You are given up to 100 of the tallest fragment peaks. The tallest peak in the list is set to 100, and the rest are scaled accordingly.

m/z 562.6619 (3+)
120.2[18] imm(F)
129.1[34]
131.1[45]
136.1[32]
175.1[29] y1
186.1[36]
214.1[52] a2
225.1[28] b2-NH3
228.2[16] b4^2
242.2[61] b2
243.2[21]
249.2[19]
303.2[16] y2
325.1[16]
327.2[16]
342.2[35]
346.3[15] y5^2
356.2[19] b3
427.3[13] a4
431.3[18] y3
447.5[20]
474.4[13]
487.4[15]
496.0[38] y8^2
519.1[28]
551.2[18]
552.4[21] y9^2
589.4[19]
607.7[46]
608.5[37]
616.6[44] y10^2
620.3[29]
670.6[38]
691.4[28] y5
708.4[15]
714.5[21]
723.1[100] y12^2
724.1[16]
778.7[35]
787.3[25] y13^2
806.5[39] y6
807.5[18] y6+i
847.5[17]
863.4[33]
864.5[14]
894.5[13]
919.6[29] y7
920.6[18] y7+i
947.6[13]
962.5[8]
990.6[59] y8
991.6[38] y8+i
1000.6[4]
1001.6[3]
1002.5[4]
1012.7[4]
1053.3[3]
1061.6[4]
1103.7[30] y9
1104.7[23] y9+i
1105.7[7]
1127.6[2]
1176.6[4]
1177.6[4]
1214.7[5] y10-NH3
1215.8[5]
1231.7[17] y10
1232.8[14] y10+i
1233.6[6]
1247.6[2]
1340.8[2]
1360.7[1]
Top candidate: LQNVQIALDFLKQR - 0.99
Calculated mass: 1684.9624 Da
Error: +0.8 ppm
Explained intensity: 52%
Bonds covered: 12 of 13
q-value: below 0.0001
Species: Mus musculus
Neutral mass: 1684.964 Da

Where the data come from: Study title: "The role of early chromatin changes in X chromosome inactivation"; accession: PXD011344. In terms of species, the sample is from Mus musculus. The sample: strain: TX1072 female embryonic stem cell line or derived clone; material: embryonic stem cell nuclear extract; extract: anti-FLAG immunoprecipitation, on-bead digest. Proteolysis was carried out with trypsin. Data were collected with HCD fragmentation on Orbitrap Fusion. The fragment scans are low resolution (about ±0.5 m/z).